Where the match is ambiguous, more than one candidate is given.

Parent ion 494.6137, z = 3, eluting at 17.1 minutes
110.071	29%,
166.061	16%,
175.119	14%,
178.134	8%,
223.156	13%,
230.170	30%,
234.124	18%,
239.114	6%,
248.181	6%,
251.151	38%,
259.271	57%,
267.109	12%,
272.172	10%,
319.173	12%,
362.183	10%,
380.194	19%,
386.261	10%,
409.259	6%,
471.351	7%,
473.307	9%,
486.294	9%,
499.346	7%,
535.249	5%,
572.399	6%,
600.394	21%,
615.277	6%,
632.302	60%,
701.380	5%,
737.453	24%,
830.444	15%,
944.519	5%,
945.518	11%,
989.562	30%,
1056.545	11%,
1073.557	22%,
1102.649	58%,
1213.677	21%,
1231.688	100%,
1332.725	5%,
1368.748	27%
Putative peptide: LHELK(tmt)PSEGSR (prob. 99%)
Formula: C61[13C]4H109N18[15N]O20; Cleavages seen: 8 of 10; Protein: Large ribosomal subunit protein uL15 (rplO, P19946); Observed mass: 1480.819 Da
Ions assigned:
* 110.071 = immonium H
* 175.119 = y1
* 223.156 = a2
* 230.170 = cleaved tag
* 239.114 = internal HE-CO
* 251.151 = b2
* 267.109 = internal HE
* 319.173 = y3
* 362.183 = b3-H2O
* 380.194 = b3
* 471.351 = internal LK(tmt)
* 535.249 = y5
* 600.394 = internal ELK(tmt)
* 615.277 = y6-NH3
* 632.302 = y6
* 737.453 = internal HELK(tmt)
* 989.562 = y7
* 1102.649 = y8
* 1213.677 = y9-H2O
* 1231.688 = y9
* 1368.748 = y10

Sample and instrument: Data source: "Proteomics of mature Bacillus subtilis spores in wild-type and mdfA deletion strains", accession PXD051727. The sample was taken from Bacillus subtilis PY79. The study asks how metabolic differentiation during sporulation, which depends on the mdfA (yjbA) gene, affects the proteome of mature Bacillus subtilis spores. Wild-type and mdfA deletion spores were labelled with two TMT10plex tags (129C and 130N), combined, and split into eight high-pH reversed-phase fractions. Recorded for this sample: strain: PY79; material: mature spores; extract: high pH reversed-phase peptide fraction; fraction: 3. Proteins were subjected to digestion with trypsin. Source instrument: Orbitrap Fusion.